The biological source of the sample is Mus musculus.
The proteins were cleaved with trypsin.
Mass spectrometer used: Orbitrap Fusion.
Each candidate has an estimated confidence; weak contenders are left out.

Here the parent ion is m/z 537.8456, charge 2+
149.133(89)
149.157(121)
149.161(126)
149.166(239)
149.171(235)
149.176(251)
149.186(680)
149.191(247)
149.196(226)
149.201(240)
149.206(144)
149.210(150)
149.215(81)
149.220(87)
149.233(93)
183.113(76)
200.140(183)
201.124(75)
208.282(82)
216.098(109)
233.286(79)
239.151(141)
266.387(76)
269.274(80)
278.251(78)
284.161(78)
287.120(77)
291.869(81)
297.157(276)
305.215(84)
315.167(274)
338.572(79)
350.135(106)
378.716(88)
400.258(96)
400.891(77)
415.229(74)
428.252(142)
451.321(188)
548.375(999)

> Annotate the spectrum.
- b_2-H2O, 183.113
- b_2, 201.124
- b_3-H2O, 297.157
- intact tag, 305.215
- b_3, 315.167
- a_4, 400.258
- b_4, 428.252
- y_1, 451.321
- y_2, 548.375

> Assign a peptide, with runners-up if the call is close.
VTNIVPK(+304.21)
Confidence: 98%